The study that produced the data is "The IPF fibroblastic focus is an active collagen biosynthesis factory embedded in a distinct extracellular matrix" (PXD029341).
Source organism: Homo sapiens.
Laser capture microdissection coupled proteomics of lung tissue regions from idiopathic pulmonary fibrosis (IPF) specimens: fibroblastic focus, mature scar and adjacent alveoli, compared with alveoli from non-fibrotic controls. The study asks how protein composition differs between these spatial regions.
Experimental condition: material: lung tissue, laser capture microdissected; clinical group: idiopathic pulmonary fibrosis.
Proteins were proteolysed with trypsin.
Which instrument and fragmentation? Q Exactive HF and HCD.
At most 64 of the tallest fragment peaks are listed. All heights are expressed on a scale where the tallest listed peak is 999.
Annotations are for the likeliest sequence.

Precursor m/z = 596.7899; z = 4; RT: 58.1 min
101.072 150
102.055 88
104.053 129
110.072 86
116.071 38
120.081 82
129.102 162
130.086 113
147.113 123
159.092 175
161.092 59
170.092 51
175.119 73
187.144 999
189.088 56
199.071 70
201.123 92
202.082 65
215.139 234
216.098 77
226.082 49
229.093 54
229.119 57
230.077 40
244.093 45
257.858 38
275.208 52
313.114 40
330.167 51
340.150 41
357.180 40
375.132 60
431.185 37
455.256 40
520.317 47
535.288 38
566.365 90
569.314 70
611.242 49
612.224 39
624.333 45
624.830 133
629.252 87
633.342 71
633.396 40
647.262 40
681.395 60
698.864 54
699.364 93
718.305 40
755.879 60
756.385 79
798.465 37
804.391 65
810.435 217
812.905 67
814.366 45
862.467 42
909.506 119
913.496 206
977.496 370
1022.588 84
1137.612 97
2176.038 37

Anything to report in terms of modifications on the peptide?
Modifications to report: none.

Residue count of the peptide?
A total of 20 residues.

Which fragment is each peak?
y1 at 147.113; y2 at 275.208; y4 at 566.365; y5 at 681.395; y6 at 810.435; y7 at 909.506; y7 2+ at 455.256; y8 at 1022.588; y9 at 1137.612; y9 2+ at 569.314; y10 2+ at 633.342; y11 2+ at 698.864; y12 2+ at 755.879; y13 2+ at 812.905; b2 at 189.088; b4 at 431.185; b6 at 647.262; y1-H2O at 129.102; y1-NH3 at 130.086; y10-H2O 2+ at 624.333; y10-NH3 2+ at 624.830; y13-NH3 2+ at 804.391; b6-H2O at 629.252; a2 at 161.092; int(SEL) at 330.167; int(ELN) at 357.180; int(MQD) at 375.132; int(DYKK) at 535.288; immonium Q at 101.072; immonium E at 102.055; immonium M at 104.053; y12 2+ 13C at 756.385

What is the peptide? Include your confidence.
1) TSQNSELNNMQDLVEDYKKK (0.99)

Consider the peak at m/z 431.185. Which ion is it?
You are looking at b4 at m/z 431.185, which corresponds to the first 4 residues (TSQN), charge 1+.